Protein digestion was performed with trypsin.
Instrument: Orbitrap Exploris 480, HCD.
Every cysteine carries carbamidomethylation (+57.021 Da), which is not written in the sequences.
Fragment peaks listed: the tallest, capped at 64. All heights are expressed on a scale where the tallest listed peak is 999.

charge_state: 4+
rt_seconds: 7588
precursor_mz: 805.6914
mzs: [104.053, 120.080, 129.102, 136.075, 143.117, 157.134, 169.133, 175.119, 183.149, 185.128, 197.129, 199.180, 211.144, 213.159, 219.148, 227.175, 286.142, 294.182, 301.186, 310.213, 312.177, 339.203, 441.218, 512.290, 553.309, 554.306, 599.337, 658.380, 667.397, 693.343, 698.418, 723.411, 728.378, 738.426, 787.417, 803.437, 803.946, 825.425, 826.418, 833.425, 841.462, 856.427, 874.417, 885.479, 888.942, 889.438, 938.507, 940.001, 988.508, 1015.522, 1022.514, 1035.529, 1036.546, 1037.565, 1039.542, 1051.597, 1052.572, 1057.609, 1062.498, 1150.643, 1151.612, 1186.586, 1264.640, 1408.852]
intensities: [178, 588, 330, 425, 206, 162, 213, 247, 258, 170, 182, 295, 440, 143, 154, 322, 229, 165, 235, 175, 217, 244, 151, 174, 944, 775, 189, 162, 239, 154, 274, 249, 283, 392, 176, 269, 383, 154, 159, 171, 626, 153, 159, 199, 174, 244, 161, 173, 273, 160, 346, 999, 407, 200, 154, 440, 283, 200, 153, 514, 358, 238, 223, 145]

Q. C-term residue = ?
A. Arginine, symbol R.

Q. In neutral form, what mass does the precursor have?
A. Mass (neutral) 3218.736 Da, computed as (m/z − 1.00728) × 4.

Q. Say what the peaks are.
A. 175.119 (y(1)+ +R), 312.177 (y(2)+ +H), 441.218 (y(3)+ +E), 554.306 (y(4)+ +I), 667.397 (y(5)+ +L), 738.426 (y(6)+ +A), 885.479 (y(7)+ +F), 1264.640 (y(10)+ +TDY), 888.942 (y(15)++), 1035.529 (y(18)++ +PPV), 728.378 (b(6)+), 841.462 (b(7)+ +I), 938.507 (b(8)+ +P), 1051.597 (b(9)+ +I), 1150.643 (b(10)+ +V), 294.182 (internal VPP), 310.213 (internal PIV), 120.080 (F immonium), 136.075 (Y immonium), 889.438 (y(15)++ iso1)

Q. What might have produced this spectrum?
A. LEKDEIIPIVPPVPNTSLTDYFALIEHR (98%)